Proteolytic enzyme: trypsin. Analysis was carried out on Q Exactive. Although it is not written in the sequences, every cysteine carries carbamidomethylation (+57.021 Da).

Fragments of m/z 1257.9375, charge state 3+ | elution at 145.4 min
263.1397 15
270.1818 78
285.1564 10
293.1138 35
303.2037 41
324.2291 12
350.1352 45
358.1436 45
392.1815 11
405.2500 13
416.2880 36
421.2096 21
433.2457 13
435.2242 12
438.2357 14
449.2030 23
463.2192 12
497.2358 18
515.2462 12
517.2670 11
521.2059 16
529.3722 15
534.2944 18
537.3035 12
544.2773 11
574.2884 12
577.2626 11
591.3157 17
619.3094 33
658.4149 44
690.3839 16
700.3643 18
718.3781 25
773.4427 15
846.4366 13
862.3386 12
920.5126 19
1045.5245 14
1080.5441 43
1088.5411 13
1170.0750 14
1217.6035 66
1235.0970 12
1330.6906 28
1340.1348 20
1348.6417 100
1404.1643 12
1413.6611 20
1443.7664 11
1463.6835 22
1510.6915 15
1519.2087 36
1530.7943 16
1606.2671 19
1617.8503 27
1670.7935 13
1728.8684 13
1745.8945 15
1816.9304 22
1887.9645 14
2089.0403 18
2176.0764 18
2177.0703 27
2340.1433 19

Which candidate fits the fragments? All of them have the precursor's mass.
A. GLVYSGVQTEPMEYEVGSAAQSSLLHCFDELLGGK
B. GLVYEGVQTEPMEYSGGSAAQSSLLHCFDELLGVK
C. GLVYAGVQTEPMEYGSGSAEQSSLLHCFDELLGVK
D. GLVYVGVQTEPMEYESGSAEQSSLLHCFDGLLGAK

Option B. The number of matched b and y ions is 3 for A, 25 for B, 18 for C and 2 for D.

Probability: 0.99
Labelled peaks:
263.1397,int. VY
270.1818,b(3)
285.1564,int. GVQ
293.1138,int. YE
303.2037,y(3)
350.1352,int. YEG
358.1436,int. EPM
392.1815,int. VYE
405.2500,a(4)
416.2880,y(4)
433.2457,b(4)
449.2030,int. VYEG
521.2059,int. PMEY
529.3722,y(5)
544.2773,b(5)-H2O
591.3157,a(6)
619.3094,b(6)
658.4149,y(6)
690.3839,a(7)
700.3643,b(7)-H2O
718.3781,b(7)
773.4427,y(7)
846.4366,b(8)
920.5126,y(8)
1080.5441,y(9)
1088.5411,y(21)++
1170.0750,y(22)++
1217.6035,y(10)
1330.6906,y(11)
1340.1348,y(25)-NH3++
1348.6417,y(25)++
1404.1643,y(26)-H2O++
1443.7664,y(12)
1463.6835,y(27)++
1519.2087,y(28)-NH3++
1530.7943,y(13)
1728.8684,y(15)-NH3
1745.8945,y(15)
1816.9304,y(16)
1887.9645,y(17)
2089.0403,y(20)
2176.0764,y(21)
2177.0703,y(21) iso1